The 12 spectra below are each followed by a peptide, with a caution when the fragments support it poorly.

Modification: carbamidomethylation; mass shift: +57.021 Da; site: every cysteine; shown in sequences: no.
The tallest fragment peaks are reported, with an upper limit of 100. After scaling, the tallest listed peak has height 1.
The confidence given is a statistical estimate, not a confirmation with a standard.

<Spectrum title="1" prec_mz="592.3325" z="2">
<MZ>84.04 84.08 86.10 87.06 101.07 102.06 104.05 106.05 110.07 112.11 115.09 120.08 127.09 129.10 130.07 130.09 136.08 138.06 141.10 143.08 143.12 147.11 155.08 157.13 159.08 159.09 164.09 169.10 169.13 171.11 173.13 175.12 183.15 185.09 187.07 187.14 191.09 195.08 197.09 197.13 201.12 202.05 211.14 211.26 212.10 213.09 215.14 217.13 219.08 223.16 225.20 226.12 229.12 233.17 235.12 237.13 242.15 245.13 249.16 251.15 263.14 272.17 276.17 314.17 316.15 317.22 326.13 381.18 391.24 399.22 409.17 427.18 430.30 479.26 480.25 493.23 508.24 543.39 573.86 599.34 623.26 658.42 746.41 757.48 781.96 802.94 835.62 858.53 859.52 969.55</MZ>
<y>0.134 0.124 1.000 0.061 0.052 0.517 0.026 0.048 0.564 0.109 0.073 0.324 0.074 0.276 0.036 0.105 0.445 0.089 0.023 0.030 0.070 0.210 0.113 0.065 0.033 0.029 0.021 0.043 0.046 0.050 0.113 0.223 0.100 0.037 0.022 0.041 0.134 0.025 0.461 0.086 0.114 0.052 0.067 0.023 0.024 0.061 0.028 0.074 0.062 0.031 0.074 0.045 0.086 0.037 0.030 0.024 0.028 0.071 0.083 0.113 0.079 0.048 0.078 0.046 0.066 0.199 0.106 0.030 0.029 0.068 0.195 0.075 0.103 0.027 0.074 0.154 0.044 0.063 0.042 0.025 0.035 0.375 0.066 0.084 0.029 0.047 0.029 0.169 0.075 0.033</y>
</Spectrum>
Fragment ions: none
Rank 1: no reliable match

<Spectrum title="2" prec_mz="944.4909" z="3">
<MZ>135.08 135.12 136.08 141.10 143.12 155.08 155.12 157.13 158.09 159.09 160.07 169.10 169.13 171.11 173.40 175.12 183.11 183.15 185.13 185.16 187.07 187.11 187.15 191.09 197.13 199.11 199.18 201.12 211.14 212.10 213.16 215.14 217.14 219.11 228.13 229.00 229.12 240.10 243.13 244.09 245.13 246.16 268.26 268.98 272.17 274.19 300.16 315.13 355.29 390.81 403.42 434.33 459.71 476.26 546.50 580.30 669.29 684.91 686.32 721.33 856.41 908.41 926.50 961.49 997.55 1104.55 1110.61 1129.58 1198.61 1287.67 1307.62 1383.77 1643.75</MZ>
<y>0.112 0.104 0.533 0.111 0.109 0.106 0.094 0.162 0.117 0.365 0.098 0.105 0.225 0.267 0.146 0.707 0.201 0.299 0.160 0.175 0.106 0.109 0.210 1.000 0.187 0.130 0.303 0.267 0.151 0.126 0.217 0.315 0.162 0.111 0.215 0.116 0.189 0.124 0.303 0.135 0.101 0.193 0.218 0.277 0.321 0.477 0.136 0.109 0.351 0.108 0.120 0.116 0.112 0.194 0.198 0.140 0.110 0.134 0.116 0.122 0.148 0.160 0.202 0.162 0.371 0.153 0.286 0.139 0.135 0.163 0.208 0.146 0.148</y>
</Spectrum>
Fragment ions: none
Rank 1: none found

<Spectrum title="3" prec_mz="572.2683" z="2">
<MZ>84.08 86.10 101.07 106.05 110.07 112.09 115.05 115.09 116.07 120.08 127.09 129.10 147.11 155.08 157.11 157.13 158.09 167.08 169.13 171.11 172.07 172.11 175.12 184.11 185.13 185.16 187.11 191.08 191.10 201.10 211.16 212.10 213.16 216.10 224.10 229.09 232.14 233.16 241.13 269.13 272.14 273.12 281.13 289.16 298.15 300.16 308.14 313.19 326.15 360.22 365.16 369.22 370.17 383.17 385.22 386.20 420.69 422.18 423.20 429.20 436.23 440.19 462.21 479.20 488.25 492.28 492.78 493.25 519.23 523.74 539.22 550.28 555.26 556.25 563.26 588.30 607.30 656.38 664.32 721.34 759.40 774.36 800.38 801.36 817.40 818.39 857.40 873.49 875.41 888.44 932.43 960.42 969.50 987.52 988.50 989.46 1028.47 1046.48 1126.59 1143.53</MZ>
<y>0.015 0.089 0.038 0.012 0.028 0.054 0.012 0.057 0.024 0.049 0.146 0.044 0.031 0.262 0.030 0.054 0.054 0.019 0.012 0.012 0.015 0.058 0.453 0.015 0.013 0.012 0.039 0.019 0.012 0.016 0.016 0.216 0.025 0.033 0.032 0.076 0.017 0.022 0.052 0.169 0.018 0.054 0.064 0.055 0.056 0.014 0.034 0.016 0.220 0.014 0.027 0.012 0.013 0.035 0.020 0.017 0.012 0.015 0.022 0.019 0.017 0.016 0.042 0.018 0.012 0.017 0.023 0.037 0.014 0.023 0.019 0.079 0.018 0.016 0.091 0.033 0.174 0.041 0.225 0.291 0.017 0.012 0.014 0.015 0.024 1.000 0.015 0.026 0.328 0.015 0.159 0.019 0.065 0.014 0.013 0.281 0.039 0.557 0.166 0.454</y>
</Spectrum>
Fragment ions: none
Rank 1: unidentified

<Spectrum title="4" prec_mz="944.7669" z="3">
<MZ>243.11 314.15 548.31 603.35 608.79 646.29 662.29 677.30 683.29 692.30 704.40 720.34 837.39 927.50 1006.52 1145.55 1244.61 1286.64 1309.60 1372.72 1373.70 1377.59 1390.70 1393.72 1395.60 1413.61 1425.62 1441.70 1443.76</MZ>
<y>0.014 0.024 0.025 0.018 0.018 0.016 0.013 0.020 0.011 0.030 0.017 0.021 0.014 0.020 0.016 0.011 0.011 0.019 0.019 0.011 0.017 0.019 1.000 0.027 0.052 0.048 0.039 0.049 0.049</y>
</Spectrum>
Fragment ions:
- y10, 1006.52
Rank 1: GALYM[+15.9949]PSASADSDTDARTGSVGQFLLAD
Conf.: tentative

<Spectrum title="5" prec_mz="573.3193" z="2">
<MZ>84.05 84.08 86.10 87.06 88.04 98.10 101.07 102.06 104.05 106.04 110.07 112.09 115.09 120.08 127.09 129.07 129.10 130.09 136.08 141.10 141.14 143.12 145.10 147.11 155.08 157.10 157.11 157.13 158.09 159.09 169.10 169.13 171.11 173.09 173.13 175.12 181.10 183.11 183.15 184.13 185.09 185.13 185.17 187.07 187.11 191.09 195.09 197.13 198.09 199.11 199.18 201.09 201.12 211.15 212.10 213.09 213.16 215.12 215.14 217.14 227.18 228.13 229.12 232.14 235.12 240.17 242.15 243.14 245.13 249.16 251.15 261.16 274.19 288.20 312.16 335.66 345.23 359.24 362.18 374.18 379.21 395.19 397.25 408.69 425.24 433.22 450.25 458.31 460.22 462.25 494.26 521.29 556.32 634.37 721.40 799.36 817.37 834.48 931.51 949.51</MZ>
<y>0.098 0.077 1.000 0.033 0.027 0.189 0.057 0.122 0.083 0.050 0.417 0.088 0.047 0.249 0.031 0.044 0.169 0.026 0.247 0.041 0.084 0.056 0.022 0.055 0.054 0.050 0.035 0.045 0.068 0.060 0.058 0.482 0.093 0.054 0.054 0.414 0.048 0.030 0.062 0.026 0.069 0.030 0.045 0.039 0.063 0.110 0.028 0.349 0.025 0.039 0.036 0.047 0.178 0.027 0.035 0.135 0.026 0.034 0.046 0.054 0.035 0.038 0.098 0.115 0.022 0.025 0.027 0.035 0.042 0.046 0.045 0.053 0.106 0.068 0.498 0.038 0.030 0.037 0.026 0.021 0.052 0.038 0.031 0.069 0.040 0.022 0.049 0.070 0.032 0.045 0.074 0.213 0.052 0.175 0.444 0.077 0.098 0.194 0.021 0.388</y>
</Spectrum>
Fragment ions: none
Rank 1: no reliable match

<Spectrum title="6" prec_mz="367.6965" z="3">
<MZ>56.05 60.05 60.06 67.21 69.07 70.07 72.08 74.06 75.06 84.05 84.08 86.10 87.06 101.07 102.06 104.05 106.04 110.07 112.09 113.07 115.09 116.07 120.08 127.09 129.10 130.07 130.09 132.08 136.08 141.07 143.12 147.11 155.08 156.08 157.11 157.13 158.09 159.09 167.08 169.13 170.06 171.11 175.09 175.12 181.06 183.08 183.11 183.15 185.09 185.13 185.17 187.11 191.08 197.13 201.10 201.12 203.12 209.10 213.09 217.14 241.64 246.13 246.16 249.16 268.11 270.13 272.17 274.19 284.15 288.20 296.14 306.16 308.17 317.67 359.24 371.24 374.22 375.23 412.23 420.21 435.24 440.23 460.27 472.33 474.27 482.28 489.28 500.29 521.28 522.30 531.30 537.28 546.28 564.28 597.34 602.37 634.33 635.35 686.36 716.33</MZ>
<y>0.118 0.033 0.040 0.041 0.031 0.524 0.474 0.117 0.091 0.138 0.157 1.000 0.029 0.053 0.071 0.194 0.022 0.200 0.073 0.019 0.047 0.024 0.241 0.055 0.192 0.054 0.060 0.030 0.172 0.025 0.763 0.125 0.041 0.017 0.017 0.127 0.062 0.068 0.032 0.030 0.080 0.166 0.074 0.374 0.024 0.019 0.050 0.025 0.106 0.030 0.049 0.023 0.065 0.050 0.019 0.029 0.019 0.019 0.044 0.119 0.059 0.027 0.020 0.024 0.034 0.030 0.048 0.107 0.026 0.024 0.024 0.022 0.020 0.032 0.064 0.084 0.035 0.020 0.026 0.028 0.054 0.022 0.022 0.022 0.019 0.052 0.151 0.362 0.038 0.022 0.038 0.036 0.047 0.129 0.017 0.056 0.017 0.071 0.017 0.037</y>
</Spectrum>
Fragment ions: none
Rank 1: none found

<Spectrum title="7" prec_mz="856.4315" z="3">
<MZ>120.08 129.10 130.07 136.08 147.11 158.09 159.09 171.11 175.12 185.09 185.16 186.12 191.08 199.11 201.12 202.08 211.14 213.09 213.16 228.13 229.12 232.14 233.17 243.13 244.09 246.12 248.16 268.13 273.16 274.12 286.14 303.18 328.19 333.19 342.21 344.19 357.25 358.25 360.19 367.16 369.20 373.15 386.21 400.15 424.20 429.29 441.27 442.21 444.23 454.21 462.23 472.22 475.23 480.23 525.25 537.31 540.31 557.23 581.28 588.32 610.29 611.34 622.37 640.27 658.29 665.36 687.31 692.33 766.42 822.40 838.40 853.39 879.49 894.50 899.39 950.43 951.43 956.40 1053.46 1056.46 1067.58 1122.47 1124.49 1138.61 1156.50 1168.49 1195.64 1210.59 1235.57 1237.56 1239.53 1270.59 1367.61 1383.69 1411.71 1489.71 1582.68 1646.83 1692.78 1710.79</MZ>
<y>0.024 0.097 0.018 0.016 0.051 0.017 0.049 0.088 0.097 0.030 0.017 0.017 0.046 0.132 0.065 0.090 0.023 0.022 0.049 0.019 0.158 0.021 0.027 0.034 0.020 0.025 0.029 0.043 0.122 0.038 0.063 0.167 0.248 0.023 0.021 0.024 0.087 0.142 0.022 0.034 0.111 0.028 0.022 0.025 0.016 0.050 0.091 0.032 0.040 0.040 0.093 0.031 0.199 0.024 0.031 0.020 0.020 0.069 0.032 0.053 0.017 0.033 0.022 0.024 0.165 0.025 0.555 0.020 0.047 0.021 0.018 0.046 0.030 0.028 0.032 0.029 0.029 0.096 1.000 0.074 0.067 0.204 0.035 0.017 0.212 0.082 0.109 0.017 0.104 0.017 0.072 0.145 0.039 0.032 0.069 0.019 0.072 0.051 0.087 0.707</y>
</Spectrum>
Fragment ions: none
Rank 1: no confident match

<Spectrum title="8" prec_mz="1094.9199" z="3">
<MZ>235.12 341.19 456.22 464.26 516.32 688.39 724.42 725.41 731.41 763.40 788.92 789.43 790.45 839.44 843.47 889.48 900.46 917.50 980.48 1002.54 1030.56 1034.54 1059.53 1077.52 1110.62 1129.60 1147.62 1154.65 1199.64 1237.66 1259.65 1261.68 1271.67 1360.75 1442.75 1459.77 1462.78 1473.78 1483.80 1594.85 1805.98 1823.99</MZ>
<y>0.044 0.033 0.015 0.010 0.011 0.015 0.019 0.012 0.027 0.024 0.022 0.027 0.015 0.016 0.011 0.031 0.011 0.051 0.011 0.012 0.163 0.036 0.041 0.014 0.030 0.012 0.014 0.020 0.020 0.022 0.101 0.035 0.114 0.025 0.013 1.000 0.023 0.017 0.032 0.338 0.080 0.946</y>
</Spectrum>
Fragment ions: none
Rank 1: not identified

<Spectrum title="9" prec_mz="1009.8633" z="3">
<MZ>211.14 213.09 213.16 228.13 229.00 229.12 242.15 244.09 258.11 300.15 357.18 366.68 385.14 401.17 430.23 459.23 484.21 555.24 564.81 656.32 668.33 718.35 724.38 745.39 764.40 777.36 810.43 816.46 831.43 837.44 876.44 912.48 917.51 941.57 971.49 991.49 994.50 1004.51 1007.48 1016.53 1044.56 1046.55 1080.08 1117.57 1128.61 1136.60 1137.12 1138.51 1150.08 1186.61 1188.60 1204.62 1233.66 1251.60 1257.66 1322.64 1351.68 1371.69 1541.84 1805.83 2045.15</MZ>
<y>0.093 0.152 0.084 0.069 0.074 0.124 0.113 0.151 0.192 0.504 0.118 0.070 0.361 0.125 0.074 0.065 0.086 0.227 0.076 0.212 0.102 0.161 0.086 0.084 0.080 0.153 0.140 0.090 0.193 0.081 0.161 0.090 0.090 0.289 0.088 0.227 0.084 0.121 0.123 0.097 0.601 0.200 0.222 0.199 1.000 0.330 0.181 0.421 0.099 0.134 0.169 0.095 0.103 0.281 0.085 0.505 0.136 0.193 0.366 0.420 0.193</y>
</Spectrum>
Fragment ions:
- y8++, 459.23
- y12++, 668.33
- y19++, 1046.55
- y21++, 1117.57
- b11, 1136.60
Rank 1: LEPNLRAAAEAGERTLLTFGGAYSNHLR
Conf.: tentative
Also possible: AVGIDLGTTNSVVSVLEGGEPTVITNAEGAR with an M+1 precursor, speculative

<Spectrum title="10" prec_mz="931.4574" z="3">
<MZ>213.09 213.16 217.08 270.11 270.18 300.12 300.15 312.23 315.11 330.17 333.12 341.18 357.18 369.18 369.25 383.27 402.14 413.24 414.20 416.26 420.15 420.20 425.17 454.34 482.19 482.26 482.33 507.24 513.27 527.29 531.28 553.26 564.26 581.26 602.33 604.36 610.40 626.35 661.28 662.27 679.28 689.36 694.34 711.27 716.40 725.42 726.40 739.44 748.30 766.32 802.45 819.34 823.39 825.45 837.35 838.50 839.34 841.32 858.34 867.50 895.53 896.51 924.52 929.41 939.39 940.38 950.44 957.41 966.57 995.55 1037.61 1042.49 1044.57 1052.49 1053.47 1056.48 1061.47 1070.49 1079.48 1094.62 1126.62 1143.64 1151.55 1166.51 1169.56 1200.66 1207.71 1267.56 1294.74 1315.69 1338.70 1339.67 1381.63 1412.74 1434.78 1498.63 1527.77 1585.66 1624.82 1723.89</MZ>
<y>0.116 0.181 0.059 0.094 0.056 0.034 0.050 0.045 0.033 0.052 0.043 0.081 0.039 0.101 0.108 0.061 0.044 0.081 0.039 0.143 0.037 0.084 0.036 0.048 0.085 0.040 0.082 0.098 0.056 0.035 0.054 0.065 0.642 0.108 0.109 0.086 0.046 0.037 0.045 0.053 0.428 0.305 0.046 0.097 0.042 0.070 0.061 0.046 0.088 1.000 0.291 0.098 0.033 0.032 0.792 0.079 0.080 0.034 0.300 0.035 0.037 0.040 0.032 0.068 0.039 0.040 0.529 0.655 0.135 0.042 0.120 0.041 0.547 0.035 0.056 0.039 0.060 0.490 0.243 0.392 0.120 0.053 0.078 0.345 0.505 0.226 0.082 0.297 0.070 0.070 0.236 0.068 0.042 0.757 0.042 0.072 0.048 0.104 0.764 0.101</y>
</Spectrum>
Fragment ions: none
Rank 1: no confident match

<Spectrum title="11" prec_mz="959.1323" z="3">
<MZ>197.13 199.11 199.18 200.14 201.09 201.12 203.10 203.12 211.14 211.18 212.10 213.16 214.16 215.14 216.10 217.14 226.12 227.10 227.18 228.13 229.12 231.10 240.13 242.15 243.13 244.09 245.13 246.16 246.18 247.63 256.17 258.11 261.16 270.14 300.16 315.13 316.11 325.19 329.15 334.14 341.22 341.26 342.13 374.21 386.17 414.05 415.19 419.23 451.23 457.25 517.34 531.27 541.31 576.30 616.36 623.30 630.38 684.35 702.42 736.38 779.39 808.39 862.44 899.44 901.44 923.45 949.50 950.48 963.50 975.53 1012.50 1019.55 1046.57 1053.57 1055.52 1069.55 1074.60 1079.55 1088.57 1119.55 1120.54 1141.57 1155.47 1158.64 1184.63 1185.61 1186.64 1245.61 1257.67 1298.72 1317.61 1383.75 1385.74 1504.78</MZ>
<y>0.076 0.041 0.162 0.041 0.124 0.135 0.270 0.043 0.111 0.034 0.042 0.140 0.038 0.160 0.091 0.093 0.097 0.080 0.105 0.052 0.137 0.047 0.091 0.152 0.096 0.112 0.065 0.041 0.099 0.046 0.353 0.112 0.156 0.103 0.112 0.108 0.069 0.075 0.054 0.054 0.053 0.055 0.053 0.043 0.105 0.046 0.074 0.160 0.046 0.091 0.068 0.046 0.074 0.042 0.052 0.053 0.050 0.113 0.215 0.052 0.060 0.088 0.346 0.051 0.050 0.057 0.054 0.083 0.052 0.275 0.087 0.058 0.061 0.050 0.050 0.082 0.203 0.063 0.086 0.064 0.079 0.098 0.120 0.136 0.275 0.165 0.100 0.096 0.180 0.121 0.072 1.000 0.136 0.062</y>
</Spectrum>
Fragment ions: none
Rank 1: unknown

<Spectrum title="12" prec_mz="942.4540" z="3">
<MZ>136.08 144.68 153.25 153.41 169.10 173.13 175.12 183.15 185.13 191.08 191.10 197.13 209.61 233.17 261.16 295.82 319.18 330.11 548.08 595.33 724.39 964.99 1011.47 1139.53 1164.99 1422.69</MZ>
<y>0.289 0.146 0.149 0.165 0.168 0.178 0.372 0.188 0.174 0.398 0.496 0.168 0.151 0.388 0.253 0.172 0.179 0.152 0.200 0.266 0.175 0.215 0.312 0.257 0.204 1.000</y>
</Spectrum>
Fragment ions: none
Rank 1: unassigned

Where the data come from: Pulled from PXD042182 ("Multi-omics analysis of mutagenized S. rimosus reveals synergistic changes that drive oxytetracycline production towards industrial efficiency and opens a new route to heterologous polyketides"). The sample is from Streptomyces rimosus subsp. rimosus. Digestion: trypsin. Spectra were acquired on Q Exactive HF. Processing: isotope clusters collapsed and converted to charge 1; other peaks left as measured.